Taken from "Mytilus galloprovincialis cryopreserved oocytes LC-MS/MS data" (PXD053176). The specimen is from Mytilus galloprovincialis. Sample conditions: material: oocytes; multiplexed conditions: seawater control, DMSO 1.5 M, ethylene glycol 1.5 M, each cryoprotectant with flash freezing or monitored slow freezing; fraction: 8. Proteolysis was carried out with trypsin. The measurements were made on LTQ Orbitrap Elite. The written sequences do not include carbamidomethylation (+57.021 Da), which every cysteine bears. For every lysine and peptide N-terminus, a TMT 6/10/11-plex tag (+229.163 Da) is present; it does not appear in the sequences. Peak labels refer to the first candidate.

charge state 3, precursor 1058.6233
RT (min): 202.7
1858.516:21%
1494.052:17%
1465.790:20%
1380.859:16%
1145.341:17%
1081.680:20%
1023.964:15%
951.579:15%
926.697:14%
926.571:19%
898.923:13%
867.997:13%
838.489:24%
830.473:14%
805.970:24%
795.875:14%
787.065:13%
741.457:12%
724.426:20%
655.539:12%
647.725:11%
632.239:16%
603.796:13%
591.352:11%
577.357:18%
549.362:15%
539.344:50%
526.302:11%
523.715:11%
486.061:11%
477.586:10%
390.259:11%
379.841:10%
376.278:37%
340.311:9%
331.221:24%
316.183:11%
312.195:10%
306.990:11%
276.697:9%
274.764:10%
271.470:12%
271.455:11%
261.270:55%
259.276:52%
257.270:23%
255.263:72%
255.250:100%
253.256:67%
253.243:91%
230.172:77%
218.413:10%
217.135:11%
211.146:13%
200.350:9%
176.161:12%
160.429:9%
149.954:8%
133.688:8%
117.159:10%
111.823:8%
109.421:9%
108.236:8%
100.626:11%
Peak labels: 376.278 -> y1, 539.344 -> y2, 838.489 -> y5, 951.579 -> y6, 591.352 -> y8++, 331.221 -> b1, 577.357 -> b3, 724.426 -> b4, 1081.680 -> b5, 805.970 -> b10++, 549.362 -> a3, 230.172 -> tag ion
Sequence: TFVFKPSPFTPLTAVMLGEIYK
Estimated probability: 0.90
Intensity explained: 25%
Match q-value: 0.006
Order taken from the database: F2-V3, P6-T10, P11-A14, V15-M16, G18-I20